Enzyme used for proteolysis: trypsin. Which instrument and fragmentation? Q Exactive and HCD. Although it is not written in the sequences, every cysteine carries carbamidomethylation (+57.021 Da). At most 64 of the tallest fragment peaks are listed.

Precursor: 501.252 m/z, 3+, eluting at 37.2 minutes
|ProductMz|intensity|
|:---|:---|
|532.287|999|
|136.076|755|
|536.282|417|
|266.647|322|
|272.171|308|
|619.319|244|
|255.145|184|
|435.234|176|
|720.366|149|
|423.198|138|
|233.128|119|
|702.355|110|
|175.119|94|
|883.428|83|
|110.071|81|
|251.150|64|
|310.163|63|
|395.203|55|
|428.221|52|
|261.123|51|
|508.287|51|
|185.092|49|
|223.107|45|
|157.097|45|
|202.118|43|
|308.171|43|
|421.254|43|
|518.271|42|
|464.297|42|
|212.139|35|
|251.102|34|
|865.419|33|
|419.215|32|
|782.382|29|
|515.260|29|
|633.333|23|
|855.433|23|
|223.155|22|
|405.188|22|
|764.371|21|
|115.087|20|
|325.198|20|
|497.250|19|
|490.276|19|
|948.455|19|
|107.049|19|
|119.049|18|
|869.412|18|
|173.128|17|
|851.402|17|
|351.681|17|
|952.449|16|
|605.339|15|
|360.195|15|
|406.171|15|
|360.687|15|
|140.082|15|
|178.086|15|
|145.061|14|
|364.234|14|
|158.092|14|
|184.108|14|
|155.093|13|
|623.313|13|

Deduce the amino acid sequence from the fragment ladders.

Converting the precursor at m/z 501.252 (3+) to neutral mass gives 1500.734 Da.

For the y series, read from the C-terminus and start from water plus a proton (19.018):
y1 175.119: +156.101 = R
y2 272.171: +97.052 = P
y3 435.234: +163.063 = Y
y4 532.287: +97.053 = P
y5 619.319: +87.032 = S
y6 782.382: +163.063 = Y
y7 869.412: +87.030 = S
MH+ - last y ion: 632.33 = unidentified residues

Reading from the N-terminal end, the b series starts at a proton (1.007):
b(n) 423.198: +422.191 = unidentified residues
b(n) 536.282: +113.084 = L/I
b(n) 633.333: +97.051 = P
b(n) 720.366: +87.033 = S
b(n) 883.428: +163.062 = Y

These singly charged ions give only part of the sequence: <gap 422.191>LPSYSPYPR. L stands for leucine or isoleucine, which have the same mass.

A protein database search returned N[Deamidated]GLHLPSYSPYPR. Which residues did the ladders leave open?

422.191: N[Deamidated]GLH, 422.191 by calculation
The peptide's calculated mass is 1500.736 Da.

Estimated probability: 98%
Interpreted peaks:
m/z 110.071: imm. H
m/z 136.076: imm. Y
m/z 145.061: a2
m/z 157.097: int. PS-CO
m/z 158.092: y1-NH3
m/z 175.119: y1
m/z 185.092: int. PS
m/z 223.107: int. SY-CO
m/z 223.155: int. LH-CO
m/z 233.128: int. PY-CO
m/z 251.102: int. SY
m/z 251.150: int. LH
m/z 255.145: y2-NH3
m/z 261.123: int. PY
m/z 266.647: y4++
m/z 272.171: y2
m/z 308.171: int. GLH
m/z 310.163: y5++
m/z 351.681: b7-H2O++
m/z 360.687: b7++
m/z 364.234: int. LHL
m/z 395.203: a4
m/z 405.188: b4-H2O
m/z 406.171: b4-NH3
m/z 421.254: int. GLHL
m/z 423.198: b4
m/z 435.234: y3
m/z 508.287: a5
m/z 515.260: y4-NH3
m/z 518.271: b5-H2O
m/z 532.287: y4
m/z 536.282: b5
m/z 605.339: a6
m/z 619.319: y5
m/z 633.333: b6
m/z 702.355: b7-H2O
m/z 720.366: b7
m/z 764.371: y6-H2O
m/z 782.382: y6
m/z 851.402: y7-H2O
m/z 855.433: a8
m/z 865.419: b8-H2O
m/z 869.412: y7
m/z 883.428: b8
m/z 948.455: y8-H2O
m/z 952.449: b9-H2O